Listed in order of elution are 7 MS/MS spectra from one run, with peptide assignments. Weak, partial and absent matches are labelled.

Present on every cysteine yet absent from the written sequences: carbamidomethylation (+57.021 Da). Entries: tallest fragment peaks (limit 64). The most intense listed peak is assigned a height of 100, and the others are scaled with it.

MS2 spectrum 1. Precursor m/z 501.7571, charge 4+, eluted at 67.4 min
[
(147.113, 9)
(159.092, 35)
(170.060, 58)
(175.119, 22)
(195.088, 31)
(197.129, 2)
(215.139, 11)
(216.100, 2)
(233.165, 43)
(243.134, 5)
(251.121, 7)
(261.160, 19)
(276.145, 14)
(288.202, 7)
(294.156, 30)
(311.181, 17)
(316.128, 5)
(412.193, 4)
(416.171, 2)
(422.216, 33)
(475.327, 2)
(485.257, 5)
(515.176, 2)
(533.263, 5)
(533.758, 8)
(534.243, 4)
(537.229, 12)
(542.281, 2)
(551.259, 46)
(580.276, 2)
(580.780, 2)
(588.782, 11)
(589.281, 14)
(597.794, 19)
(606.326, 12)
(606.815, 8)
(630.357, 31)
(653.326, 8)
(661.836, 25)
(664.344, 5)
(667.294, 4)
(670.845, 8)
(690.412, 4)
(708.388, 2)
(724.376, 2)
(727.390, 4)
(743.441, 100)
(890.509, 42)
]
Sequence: HGVQELEIELQSQLSKK with a calcium ion in place of two protons (+37.947 Da); the site is not settled
Estimated probability: 90%
Matched peaks:
[
(147.113, 9) = y1
(159.092, 35) = none
(170.060, 58) = none
(175.119, 22) = none
(195.088, 31) = b2
(197.129, 2) = none
(215.139, 11) = none
(216.100, 2) = none
(233.165, 43) = none
(243.134, 5) = none
(251.121, 7) = none
(261.160, 19) = none
(276.145, 14) = b3-H2O
(288.202, 7) = none
(294.156, 30) = b3
(311.181, 17) = none
(316.128, 5) = none
(412.193, 4) = none
(416.171, 2) = none
(422.216, 33) = b4
(475.327, 2) = y4
(485.257, 5) = y12+++
(515.176, 2) = none
(533.263, 5) = none
(533.758, 8) = none
(534.243, 4) = none
(537.229, 12) = b9++
(542.281, 2) = none
(551.259, 46) = b5
(580.276, 2) = none
(580.780, 2) = none
(588.782, 11) = none
(589.281, 14) = none
(597.794, 19) = none
(606.326, 12) = y10++
(606.815, 8) = none
(630.357, 31) = none
(653.326, 8) = none
(661.836, 25) = y11-H2O++
(664.344, 5) = b6
(667.294, 4) = none
(670.845, 8) = y11++
(690.412, 4) = y6
(708.388, 2) = none
(724.376, 2) = none
(727.390, 4) = y12++
(743.441, 100) = none
(890.509, 42) = none
]

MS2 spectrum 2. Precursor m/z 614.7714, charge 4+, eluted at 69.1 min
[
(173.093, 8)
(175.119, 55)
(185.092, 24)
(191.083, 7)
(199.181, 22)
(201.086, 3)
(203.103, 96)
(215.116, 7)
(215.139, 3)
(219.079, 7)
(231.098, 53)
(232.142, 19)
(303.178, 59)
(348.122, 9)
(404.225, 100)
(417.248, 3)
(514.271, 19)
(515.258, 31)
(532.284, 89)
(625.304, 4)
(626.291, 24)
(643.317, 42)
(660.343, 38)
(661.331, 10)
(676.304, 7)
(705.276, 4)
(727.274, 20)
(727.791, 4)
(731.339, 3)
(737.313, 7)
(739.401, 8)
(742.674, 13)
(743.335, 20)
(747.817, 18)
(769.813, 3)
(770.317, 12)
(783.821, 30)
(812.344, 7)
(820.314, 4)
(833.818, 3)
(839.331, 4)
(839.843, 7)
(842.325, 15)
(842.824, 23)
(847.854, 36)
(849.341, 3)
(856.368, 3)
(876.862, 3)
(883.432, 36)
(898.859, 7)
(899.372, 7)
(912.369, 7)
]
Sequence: TEAESWYQTKYEELQQTAGR + a calcium ion in place of two protons (+37.947 Da) (site open)
Estimated probability: 40%
Matched peaks:
[
(173.093, 8) = int(TA)
(175.119, 55) = y1
(185.092, 24) = none
(191.083, 7) = none
(199.181, 22) = none
(201.086, 3) = int(EA)
(203.103, 96) = a2
(215.116, 7) = y2-NH3
(215.139, 3) = none
(219.079, 7) = none
(231.098, 53) = b2
(232.142, 19) = y2
(303.178, 59) = y3
(348.122, 9) = none
(404.225, 100) = y4
(417.248, 3) = none
(514.271, 19) = y5-H2O
(515.258, 31) = y5-NH3
(532.284, 89) = y5
(625.304, 4) = none
(626.291, 24) = none
(643.317, 42) = y6-NH3
(660.343, 38) = y6
(661.331, 10) = none
(676.304, 7) = none
(705.276, 4) = none
(727.274, 20) = none
(727.791, 4) = none
(731.339, 3) = y12++
(737.313, 7) = none
(739.401, 8) = none
(742.674, 13) = none
(743.335, 20) = none
(747.817, 18) = none
(769.813, 3) = none
(770.317, 12) = none
(783.821, 30) = none
(812.344, 7) = none
(820.314, 4) = none
(833.818, 3) = b13-NH3++
(839.331, 4) = none
(839.843, 7) = none
(842.325, 15) = b13++
(842.824, 23) = b13++ iso1
(847.854, 36) = none
(849.341, 3) = b7-H2O
(856.368, 3) = none
(876.862, 3) = none
(883.432, 36) = none
(898.859, 7) = none
(899.372, 7) = none
(912.369, 7) = none
]

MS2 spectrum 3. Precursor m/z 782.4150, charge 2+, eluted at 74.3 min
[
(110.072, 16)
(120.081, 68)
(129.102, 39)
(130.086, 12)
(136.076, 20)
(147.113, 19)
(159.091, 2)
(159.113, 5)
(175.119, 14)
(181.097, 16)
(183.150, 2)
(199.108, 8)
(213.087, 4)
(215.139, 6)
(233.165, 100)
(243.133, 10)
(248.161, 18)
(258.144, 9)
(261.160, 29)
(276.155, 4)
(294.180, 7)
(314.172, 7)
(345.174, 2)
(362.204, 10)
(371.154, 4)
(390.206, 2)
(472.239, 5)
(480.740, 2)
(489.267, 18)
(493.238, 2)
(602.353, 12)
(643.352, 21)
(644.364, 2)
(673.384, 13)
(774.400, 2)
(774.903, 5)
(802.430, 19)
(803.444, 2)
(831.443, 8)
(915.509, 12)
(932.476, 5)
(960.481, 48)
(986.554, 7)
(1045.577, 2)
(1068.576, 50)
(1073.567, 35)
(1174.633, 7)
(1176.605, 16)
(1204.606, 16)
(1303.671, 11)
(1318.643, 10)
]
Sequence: FIETSALEALNVEK
Estimated probability: 99%
Matched peaks:
[
(110.072, 16) = none
(120.081, 68) = imm(F)
(129.102, 39) = y1-H2O
(130.086, 12) = y1-NH3
(136.076, 20) = none
(147.113, 19) = y1
(159.091, 2) = none
(159.113, 5) = none
(175.119, 14) = none
(181.097, 16) = none
(183.150, 2) = none
(199.108, 8) = none
(213.087, 4) = none
(215.139, 6) = int(IE-CO)
(233.165, 100) = a2
(243.133, 10) = int(IE)
(248.161, 18) = none
(258.144, 9) = y2-H2O
(261.160, 29) = b2
(276.155, 4) = y2
(294.180, 7) = none
(314.172, 7) = int(ALE)
(345.174, 2) = none
(362.204, 10) = a3
(371.154, 4) = none
(390.206, 2) = b3
(472.239, 5) = y4-NH3
(480.740, 2) = none
(489.267, 18) = y4
(493.238, 2) = none
(602.353, 12) = y5
(643.352, 21) = none
(644.364, 2) = none
(673.384, 13) = y6
(774.400, 2) = none
(774.903, 5) = none
(802.430, 19) = y7
(803.444, 2) = none
(831.443, 8) = none
(915.509, 12) = y8
(932.476, 5) = none
(960.481, 48) = none
(986.554, 7) = y9
(1045.577, 2) = none
(1068.576, 50) = none
(1073.567, 35) = y10
(1174.633, 7) = y11
(1176.605, 16) = none
(1204.606, 16) = none
(1303.671, 11) = y12
(1318.643, 10) = none
]

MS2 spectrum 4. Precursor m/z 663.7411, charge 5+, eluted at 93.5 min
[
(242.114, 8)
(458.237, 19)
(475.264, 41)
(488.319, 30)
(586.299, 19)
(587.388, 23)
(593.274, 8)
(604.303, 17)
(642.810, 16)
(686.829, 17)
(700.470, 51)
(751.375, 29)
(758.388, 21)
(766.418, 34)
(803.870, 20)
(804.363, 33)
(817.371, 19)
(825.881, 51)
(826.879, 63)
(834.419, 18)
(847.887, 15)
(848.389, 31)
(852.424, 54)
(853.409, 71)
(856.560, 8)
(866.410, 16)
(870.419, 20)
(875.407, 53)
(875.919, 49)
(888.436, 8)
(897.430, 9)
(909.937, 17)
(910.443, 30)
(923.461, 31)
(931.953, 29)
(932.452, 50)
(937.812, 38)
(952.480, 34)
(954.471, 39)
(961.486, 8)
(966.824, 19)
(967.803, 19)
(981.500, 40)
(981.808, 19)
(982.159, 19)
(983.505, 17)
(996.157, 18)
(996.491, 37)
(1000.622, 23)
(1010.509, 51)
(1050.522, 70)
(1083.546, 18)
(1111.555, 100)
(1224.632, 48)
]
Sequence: AITSAYYRGALGALLVYDVTKPTTFENVSR with a calcium ion in place of two protons (+37.947 Da) (unlocalised)
Estimated probability: 40%
Matched peaks:
[
(242.114, 8) = none
(458.237, 19) = y4-NH3
(475.264, 41) = y4
(488.319, 30) = none
(586.299, 19) = y5-H2O
(587.388, 23) = none
(593.274, 8) = none
(604.303, 17) = y5
(642.810, 16) = none
(686.829, 17) = none
(700.470, 51) = none
(751.375, 29) = y6
(758.388, 21) = none
(766.418, 34) = none
(803.870, 20) = none
(804.363, 33) = none
(817.371, 19) = none
(825.881, 51) = none
(826.879, 63) = none
(834.419, 18) = y7-H2O
(847.887, 15) = y14++
(848.389, 31) = y14++ iso1
(852.424, 54) = y7
(853.409, 71) = none
(856.560, 8) = none
(866.410, 16) = none
(870.419, 20) = none
(875.407, 53) = none
(875.919, 49) = none
(888.436, 8) = none
(897.430, 9) = y15++
(909.937, 17) = none
(910.443, 30) = none
(923.461, 31) = none
(931.953, 29) = none
(932.452, 50) = none
(937.812, 38) = none
(952.480, 34) = none
(954.471, 39) = none
(961.486, 8) = none
(966.824, 19) = none
(967.803, 19) = none
(981.500, 40) = y26+++
(981.808, 19) = none
(982.159, 19) = none
(983.505, 17) = b9
(996.157, 18) = none
(996.491, 37) = none
(1000.622, 23) = none
(1010.509, 51) = y17++
(1050.522, 70) = y9
(1083.546, 18) = none
(1111.555, 100) = none
(1224.632, 48) = b12
]

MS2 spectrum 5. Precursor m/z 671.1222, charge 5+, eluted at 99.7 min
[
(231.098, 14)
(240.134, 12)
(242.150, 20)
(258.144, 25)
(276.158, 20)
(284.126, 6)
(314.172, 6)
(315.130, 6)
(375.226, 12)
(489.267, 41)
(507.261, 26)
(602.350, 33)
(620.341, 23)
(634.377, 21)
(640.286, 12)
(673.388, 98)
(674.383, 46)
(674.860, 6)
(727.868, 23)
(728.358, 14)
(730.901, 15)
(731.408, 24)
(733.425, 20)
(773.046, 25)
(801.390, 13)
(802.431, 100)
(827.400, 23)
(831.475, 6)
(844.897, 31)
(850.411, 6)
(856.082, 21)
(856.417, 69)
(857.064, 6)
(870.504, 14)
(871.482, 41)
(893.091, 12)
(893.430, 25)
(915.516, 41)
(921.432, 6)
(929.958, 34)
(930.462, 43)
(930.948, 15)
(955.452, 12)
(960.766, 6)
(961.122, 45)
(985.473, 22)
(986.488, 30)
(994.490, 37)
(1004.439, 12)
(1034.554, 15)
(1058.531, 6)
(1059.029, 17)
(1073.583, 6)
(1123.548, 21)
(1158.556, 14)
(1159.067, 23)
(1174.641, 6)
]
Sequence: AVATEDAQSYAEKEGLSFIETSALEALNVEK with a calcium ion in place of two protons (+37.947 Da) (unlocalised)
Estimated probability: 90%
Matched peaks:
[
(231.098, 14) = int(TE)
(240.134, 12) = none
(242.150, 20) = b3
(258.144, 25) = y2-H2O
(276.158, 20) = y2
(284.126, 6) = none
(314.172, 6) = int(ALE)
(315.130, 6) = int(DAQ)
(375.226, 12) = y3
(489.267, 41) = y4
(507.261, 26) = none
(602.350, 33) = y5
(620.341, 23) = none
(634.377, 21) = none
(640.286, 12) = b7-H2O
(673.388, 98) = y6
(674.383, 46) = none
(674.860, 6) = none
(727.868, 23) = y13++
(728.358, 14) = none
(730.901, 15) = none
(731.408, 24) = none
(733.425, 20) = none
(773.046, 25) = none
(801.390, 13) = y14++
(802.431, 100) = y7
(827.400, 23) = none
(831.475, 6) = none
(844.897, 31) = y15++
(850.411, 6) = none
(856.082, 21) = y23+++
(856.417, 69) = none
(857.064, 6) = none
(870.504, 14) = none
(871.482, 41) = none
(893.091, 12) = none
(893.430, 25) = none
(915.516, 41) = y8
(921.432, 6) = y17-NH3++
(929.958, 34) = y17++
(930.462, 43) = y17++ iso1
(930.948, 15) = none
(955.452, 12) = none
(960.766, 6) = none
(961.122, 45) = none
(985.473, 22) = y18-H2O++
(986.488, 30) = none
(994.490, 37) = y18++
(1004.439, 12) = none
(1034.554, 15) = none
(1058.531, 6) = y19++
(1059.029, 17) = none
(1073.583, 6) = y10
(1123.548, 21) = none
(1158.556, 14) = y21++
(1159.067, 23) = y21++ iso1
(1174.641, 6) = y11
]

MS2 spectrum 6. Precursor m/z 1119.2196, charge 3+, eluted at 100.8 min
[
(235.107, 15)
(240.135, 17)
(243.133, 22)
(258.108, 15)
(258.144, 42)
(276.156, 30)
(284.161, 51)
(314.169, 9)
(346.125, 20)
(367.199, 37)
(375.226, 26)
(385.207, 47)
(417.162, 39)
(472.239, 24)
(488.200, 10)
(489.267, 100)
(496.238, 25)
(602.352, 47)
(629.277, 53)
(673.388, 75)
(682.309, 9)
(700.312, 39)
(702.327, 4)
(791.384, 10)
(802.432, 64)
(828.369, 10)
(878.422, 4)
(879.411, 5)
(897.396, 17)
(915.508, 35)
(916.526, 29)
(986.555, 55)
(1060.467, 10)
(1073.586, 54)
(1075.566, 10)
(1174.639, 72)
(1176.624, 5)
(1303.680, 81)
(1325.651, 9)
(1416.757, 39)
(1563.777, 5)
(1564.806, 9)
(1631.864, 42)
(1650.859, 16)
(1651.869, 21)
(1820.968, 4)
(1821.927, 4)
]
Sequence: (+42.01)-AVATEDAQSYAEKEGLSFIETSALEALNVEK
Estimated probability: 85%
Matched peaks:
[
(235.107, 15) = int(YA)
(240.135, 17) = none
(243.133, 22) = int(IE)
(258.108, 15) = none
(258.144, 42) = y2-H2O
(276.156, 30) = y2
(284.161, 51) = b3
(314.169, 9) = int(ALE)
(346.125, 20) = int(TED)
(367.199, 37) = b4-H2O
(375.226, 26) = y3
(385.207, 47) = b4
(417.162, 39) = int(ATED)
(472.239, 24) = y4-NH3
(488.200, 10) = none
(489.267, 100) = y4
(496.238, 25) = b5-H2O
(602.352, 47) = y5
(629.277, 53) = b6
(673.388, 75) = y6
(682.309, 9) = b7-H2O
(700.312, 39) = b7
(702.327, 4) = none
(791.384, 10) = none
(802.432, 64) = y7
(828.369, 10) = b8
(878.422, 4) = none
(879.411, 5) = none
(897.396, 17) = b9-H2O
(915.508, 35) = y8
(916.526, 29) = none
(986.555, 55) = y9
(1060.467, 10) = b10-H2O
(1073.586, 54) = y10
(1075.566, 10) = none
(1174.639, 72) = y11
(1176.624, 5) = none
(1303.680, 81) = y12
(1325.651, 9) = none
(1416.757, 39) = y13
(1563.777, 5) = none
(1564.806, 9) = none
(1631.864, 42) = none
(1650.859, 16) = y15
(1651.869, 21) = y15 iso1
(1820.968, 4) = y17
(1821.927, 4) = none
]

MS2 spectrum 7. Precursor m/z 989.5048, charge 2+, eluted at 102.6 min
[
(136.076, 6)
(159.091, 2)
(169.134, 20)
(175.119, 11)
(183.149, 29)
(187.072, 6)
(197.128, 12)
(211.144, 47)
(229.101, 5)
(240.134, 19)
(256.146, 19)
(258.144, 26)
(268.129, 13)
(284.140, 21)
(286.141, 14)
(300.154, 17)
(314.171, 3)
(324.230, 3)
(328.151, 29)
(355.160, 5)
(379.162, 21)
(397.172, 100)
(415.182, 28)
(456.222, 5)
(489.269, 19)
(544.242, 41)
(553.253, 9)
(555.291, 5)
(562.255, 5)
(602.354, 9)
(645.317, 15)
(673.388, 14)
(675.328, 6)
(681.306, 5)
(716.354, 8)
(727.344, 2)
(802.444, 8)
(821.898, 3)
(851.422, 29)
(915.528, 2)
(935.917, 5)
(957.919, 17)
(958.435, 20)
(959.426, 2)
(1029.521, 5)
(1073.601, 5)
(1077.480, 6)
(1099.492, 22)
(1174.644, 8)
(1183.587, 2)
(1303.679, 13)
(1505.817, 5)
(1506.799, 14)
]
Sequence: (+27.99)-EGLSFIETSALEALNVEK
Estimated probability: 75%
Alternatives: EGLS(+27.99)FIETSALEALNVEK (prob. 15%)
Too few site-determining ions to place the modification firmly.
Matched peaks under the best match:
[
(136.076, 6) = none
(159.091, 2) = none
(169.134, 20) = none
(175.119, 11) = none
(183.149, 29) = none
(187.072, 6) = a2
(197.128, 12) = none
(211.144, 47) = none
(229.101, 5) = none
(240.134, 19) = none
(256.146, 19) = none
(258.144, 26) = y2-H2O
(268.129, 13) = none
(284.140, 21) = none
(286.141, 14) = none
(300.154, 17) = a3
(314.171, 3) = int(ALE)
(324.230, 3) = none
(328.151, 29) = b3
(355.160, 5) = none
(379.162, 21) = none
(397.172, 100) = b4-H2O
(415.182, 28) = b4
(456.222, 5) = none
(489.269, 19) = y4
(544.242, 41) = b5-H2O
(553.253, 9) = none
(555.291, 5) = none
(562.255, 5) = b5
(602.354, 9) = y5
(645.317, 15) = none
(673.388, 14) = y6
(675.328, 6) = b6
(681.306, 5) = none
(716.354, 8) = none
(727.344, 2) = none
(802.444, 8) = y7
(821.898, 3) = none
(851.422, 29) = none
(915.528, 2) = y8
(935.917, 5) = none
(957.919, 17) = none
(958.435, 20) = none
(959.426, 2) = none
(1029.521, 5) = none
(1073.601, 5) = y10
(1077.480, 6) = none
(1099.492, 22) = none
(1174.644, 8) = y11
(1183.587, 2) = none
(1303.679, 13) = y12
(1505.817, 5) = none
(1506.799, 14) = none
]

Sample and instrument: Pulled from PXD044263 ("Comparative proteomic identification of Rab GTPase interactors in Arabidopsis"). The sample was sourced from Arabidopsis thaliana. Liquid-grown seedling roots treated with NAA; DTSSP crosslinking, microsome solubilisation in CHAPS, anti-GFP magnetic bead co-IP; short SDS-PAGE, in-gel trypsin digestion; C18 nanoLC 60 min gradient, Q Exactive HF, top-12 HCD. Conditions of this sample: strain: Col-0; material: roots; treatment: naphthyl acetic acid; dose: 5 µM; time: 3 days after treatment (17 days growth); medium: 0.3x Murashige and Skoog, 1% sucrose, liquid; extract: anti-GFP co-immunoprecipitation of crosslinked microsomes. Proteins were digested with trypsin.